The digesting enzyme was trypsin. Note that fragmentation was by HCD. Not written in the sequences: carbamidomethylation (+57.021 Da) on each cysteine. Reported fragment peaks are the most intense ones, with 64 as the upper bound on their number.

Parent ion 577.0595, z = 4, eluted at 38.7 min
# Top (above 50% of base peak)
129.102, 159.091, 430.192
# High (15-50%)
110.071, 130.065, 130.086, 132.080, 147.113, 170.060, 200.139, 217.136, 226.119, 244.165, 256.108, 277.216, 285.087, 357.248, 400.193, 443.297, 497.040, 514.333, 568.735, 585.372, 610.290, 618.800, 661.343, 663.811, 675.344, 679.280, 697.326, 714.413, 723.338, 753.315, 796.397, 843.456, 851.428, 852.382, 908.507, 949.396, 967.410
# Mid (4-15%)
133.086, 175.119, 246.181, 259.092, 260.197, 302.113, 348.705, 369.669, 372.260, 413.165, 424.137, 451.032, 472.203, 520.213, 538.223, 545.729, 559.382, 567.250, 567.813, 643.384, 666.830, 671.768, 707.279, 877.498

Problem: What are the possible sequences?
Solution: GEGRPPEKPSSNLLEEAAAKPK (high)

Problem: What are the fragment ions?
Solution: 147.113 (y1+); 244.165 (y2+); 372.260 (y3+); 443.297 (y4+); 514.333 (y5+); 585.372 (y6+); 714.413 (y7+); 843.456 (y8+); 400.193 (b4+); 723.338 (b7+); 851.428 (b8+); 618.800 (b12++); 675.344 (b13++); 129.102 (y1-H2O+); 130.086 (y1-NH3+); 348.705 (y7-H2O++); 610.290 (b12-NH3++); 666.830 (b13-NH3++)

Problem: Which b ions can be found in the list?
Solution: b4, b7, b8, b12 and b13.

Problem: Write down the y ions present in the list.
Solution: y1, y2, y3, y4, y5, y6, y7 and y8.

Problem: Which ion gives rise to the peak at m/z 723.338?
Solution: At m/z 723.338: b7+, corresponding to the first 7 residues (GEGRPPE), charge 1+.

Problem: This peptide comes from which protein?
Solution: [F-actin]-monooxygenase MICAL3 (MICAL3, Q7RTP6), residues 1716 to 1737.